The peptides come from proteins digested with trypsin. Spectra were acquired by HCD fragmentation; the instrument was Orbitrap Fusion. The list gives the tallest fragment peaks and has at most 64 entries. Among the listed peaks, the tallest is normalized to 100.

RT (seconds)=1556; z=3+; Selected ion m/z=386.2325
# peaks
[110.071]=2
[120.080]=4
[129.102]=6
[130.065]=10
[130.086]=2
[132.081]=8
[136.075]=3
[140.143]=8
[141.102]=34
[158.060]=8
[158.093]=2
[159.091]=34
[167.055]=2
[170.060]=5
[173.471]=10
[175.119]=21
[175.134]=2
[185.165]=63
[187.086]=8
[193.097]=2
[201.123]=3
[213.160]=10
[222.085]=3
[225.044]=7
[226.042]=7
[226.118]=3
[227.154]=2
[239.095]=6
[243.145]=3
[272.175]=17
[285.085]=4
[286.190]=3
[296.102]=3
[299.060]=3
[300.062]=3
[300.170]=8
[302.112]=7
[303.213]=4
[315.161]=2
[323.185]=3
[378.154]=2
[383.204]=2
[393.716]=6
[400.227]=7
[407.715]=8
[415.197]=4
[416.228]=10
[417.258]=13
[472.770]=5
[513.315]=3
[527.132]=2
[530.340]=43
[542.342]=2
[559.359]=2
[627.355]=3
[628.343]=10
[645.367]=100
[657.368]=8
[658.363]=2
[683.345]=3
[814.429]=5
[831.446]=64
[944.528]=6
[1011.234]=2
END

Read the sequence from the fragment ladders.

A precursor at m/z 386.2325 with charge 3+ means a neutral mass of 1155.676 Da.

y ladder, read from the C-terminal end, beginning with water plus a proton (19.018):
y1 175.119: +156.101 = R
y2 303.213: +128.094 = K
y3 417.258: +114.045 = N
y4 530.340: +113.082 = L/I
y5 645.367: +115.027 = D
y6 831.446: +186.079 = W
y7 944.528: +113.082 = L/I
Taking the last y ion from MH+ leaves 212.15 = possibly L/I + V

b ions: N-terminus first, starting mass one proton (1.007):
b2 213.160: +212.153 = possibly L/I + V
b(n) 627.355: +414.195 = a gap of unknown composition

Sequence with mass gaps: {212.153}LWDLNKR. I and L are not distinguished.

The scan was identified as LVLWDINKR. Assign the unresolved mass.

212.153 Da is LV, whose residues add up to 212.152.
Total: 1155.676 Da calculated, 1155.676 Da from the precursor.

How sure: 99%
Interpreted peaks:
* 645.37 = y5
* 831.45 = y6
* 185.17 = a2
* 530.34 = y4
* 159.09 = imm W
* 175.12 = y1
* 272.18 = internal-LW-28
* 417.26 = y3
* 416.23 = y6^2+
* 213.16 = b2
* 628.34 = y5-17
* 407.72 = y6-17^2+
* 300.17 = internal-LW
* 400.23 = y3-17
* 302.11 = internal-WD
* 944.53 = y7
* 472.77 = y7^2+
* 814.43 = y6-17
* 303.21 = y2
* 415.20 = internal-LWD
* 243.15 = internal-NK
* 513.32 = y4-17
* 323.19 = y5^2+
* 627.36 = b5
* 286.19 = y2-17
* 158.09 = y1-17